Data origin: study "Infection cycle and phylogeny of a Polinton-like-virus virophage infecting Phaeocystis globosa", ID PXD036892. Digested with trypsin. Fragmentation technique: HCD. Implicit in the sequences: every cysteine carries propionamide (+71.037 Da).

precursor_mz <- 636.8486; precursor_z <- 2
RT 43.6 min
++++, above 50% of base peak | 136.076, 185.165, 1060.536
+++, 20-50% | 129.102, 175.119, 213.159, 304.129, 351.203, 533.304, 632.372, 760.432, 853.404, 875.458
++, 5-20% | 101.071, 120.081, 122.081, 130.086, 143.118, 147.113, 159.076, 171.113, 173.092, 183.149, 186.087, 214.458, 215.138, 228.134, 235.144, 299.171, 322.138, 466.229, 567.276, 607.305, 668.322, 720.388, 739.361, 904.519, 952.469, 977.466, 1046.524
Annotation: 175.119 [y1], 533.304 [y5], 632.372 [y6], 760.432 [y8], 875.458 [y9], 1060.536 [y11], 213.159 [b2], 185.165 [a2], 228.134 [internal-GAV], 299.171 [internal-IGQ], 101.071 [imm. Q]
Possible identities:
1. VIGQDGAVSSIAR | 0.99
PTMs: none
Monoisotopic mass: 1271.6834 Da
Matched intensity: 41%
Cleavages seen: 6 of 12
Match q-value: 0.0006
Protein match: Clp R domain-containing protein (PANT1444_LOCUS13541, A0A7S0HT39)
Residues: 534-546
Observed mass: 1271.683 Da